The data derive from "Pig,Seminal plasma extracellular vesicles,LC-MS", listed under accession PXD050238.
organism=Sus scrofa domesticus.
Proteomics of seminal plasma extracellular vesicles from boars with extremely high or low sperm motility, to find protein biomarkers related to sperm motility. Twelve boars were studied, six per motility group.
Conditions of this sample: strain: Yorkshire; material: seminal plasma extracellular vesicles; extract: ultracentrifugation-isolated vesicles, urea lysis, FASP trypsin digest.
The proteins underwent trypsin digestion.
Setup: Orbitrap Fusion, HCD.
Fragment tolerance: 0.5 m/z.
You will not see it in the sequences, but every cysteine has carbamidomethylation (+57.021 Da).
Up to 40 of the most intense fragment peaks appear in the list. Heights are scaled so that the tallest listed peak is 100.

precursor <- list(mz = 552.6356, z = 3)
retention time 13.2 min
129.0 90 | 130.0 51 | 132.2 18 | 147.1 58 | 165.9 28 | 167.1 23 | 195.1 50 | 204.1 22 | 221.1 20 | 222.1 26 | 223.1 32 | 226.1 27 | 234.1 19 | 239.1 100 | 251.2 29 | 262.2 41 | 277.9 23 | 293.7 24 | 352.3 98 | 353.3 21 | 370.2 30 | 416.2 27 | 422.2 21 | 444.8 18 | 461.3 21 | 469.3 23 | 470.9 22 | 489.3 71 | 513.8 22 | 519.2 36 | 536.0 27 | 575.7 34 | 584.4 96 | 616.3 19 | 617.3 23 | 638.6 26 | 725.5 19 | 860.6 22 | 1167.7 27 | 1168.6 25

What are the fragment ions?
y1+ +K 147.1 | y2+ +D 262.2 | y5+ +NKI 617.3 | y7+ +NE 860.6 | y9++ +PL 536.0 | y10+ +P 1167.7 | y10++ 584.4 | y13+++ +HIH 519.2 | b2+ +TH 239.1 | b3+ +I 352.3 | b4+ +H 489.3 | b5++ +P 293.7 | b2-H2O+ 221.1 | a4+ 461.3 | b3+ iso1 353.3

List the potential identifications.
* THIHPPLNENKIDK - very strong

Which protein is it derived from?
hexokinase (HK1, A0A5G2R0B1), residues 15 to 28; the same sequence is also encoded elsewhere (other genes: 1).

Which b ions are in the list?
b2, b3, b4 and b5.

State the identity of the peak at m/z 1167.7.
The peak at m/z 1167.7 belongs to y10+, i.e. the last 10 residues (PPLNENKIDK), charge 1+.

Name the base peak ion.
You are looking at b2+ at m/z 239.1, which corresponds to the first 2 residues (TH), charge 1+.